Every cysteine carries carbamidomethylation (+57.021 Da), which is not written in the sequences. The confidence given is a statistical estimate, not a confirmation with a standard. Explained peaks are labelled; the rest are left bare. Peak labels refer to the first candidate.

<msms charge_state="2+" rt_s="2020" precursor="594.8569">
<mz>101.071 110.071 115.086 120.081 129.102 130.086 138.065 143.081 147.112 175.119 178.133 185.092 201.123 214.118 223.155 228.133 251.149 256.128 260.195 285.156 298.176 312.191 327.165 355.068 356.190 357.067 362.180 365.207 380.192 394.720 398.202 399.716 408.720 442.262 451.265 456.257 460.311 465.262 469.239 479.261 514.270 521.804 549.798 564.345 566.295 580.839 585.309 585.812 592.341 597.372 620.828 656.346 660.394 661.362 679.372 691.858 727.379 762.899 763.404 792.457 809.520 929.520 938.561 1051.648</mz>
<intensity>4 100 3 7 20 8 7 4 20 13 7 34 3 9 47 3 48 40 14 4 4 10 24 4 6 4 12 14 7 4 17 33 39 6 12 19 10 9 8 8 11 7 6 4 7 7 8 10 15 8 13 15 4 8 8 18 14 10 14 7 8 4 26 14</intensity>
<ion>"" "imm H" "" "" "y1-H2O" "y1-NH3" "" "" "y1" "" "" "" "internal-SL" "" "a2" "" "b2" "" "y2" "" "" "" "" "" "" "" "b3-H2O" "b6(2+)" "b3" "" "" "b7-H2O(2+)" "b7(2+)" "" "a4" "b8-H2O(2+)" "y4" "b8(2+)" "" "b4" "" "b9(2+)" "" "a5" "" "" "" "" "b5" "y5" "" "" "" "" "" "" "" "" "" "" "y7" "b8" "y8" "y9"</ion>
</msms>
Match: HLEVLHSLLK
Conf.: 99%
Mods: none; Formula: C55H93N15O14; Theoretical neutral mass: 1187.7026 Da; Error: -2.9 ppm; Bond coverage: 9 of 9; Source protein: Dystonin (DST, Q03001); Organism: Homo sapiens; Neutral mass: 1187.699 Da; Order not shown by the fragments: none

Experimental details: The sample under study is from Homo sapiens. Experimental condition: run type: fraction series; strain: HCCLM3; material: cells; health: hepatocellular carcinoma; method: Q Exactive, data-dependent LC-MS/MS. The technique used to fragment the peptides was HCD.